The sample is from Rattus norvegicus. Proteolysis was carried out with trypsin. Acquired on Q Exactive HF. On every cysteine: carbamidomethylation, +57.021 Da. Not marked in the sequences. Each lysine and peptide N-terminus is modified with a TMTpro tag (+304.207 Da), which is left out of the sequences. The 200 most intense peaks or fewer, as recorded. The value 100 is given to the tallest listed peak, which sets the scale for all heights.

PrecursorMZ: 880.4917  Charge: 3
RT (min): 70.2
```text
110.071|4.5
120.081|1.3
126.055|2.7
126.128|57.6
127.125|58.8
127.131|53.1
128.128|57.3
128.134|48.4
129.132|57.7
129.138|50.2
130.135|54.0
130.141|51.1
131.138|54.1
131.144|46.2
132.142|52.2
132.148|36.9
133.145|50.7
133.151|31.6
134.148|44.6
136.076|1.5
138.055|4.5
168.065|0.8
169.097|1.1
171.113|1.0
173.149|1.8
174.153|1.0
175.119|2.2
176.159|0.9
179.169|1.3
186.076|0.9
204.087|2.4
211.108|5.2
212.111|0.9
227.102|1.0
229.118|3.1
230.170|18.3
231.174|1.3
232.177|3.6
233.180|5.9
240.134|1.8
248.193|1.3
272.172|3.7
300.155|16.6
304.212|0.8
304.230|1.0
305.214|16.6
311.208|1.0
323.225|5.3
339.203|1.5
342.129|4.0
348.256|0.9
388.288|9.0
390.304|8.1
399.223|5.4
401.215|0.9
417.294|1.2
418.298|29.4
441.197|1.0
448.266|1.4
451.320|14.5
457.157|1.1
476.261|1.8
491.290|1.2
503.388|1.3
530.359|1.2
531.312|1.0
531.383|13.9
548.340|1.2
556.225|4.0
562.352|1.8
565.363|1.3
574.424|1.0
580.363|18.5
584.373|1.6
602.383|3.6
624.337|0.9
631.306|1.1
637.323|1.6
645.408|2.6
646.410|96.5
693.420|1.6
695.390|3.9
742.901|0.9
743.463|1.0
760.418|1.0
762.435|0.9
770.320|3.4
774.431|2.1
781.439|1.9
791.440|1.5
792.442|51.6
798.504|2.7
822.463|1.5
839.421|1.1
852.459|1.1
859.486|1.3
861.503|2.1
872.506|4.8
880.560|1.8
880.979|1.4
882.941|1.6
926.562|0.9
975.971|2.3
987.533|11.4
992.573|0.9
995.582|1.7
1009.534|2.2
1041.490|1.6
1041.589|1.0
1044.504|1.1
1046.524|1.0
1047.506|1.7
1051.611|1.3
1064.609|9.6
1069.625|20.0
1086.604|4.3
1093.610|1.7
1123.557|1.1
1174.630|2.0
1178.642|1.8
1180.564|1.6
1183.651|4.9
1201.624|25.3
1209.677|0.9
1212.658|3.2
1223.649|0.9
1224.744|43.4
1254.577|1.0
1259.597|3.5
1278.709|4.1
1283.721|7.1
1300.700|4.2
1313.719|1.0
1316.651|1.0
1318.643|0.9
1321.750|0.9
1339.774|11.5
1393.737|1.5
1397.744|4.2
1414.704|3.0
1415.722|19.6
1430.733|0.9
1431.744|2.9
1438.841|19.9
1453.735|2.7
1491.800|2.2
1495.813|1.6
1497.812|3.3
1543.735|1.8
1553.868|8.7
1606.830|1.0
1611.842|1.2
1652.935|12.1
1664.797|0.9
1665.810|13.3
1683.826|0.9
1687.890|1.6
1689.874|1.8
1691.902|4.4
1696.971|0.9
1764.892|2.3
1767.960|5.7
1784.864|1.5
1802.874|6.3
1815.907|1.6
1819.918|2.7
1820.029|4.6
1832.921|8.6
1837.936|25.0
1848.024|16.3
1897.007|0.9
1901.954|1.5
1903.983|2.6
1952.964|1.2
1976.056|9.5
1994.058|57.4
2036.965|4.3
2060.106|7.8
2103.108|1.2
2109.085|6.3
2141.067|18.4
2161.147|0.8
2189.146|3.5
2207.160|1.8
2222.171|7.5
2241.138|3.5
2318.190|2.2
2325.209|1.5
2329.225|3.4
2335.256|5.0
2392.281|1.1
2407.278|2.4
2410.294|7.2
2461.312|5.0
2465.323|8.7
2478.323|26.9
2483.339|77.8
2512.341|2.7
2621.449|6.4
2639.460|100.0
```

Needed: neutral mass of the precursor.
2638.453 Da, obtained as 3 × (m/z − 1.00728).

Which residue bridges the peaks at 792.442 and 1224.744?
Peak-to-peak difference 432.302; matches lysine (K) with a TMTpro tag, residue mass 432.302.

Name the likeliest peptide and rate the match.
LLDPEDVDVDKPDEK - high, 99%

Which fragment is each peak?
126.128 → reporter
127.125 → reporter
127.131 → reporter
128.128 → reporter
128.134 → reporter
129.132 → reporter
129.138 → reporter
130.135 → reporter
130.141 → reporter
131.138 → reporter
131.144 → reporter
132.142 → reporter
132.148 → reporter
133.145 → reporter
133.151 → reporter
134.148 → reporter
227.102 → internal PE
229.118 → internal LD
305.214 → cleaved tag
342.129 → internal DPE
390.304 → a(1)
418.298 → b(1)
441.197 → internal PEDV
451.320 → y(1)
457.157 → internal DPED
503.388 → a(2)
530.359 → internal KP
531.383 → b(2)
548.340 → internal DK
556.225 → internal PEDVD
562.352 → y(2)-H2O
580.363 → y(2)
646.410 → b(3)
695.390 → y(3)
743.463 → b(4)
760.418 → internal DKPD
762.435 → internal DVDK
774.431 → y(4)-H2O
792.442 → y(4)
872.506 → b(5)
987.533 → b(6)
1046.524 → y(13)-NH3++
1086.604 → b(7)
1201.624 → b(8)
1224.744 → y(5)
1300.700 → b(9)
1321.750 → y(6)-H2O
1339.774 → y(6)
1415.722 → b(10)
1438.841 → y(7)
1553.868 → y(8)
1652.935 → y(9)
1767.960 → y(10)
1820.029 → a(11)
1848.024 → b(11)
1897.007 → y(11)
1976.056 → y(12)-H2O
1994.058 → y(12)
2060.106 → b(13)
2109.085 → y(13)
2161.147 → a(14)
2189.146 → b(14)
2222.171 → y(14)
2639.460 → precursor

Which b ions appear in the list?
b1, b2, b3, b4, b5, b6, b7, b8, b9, b10, b11, b13 and b14.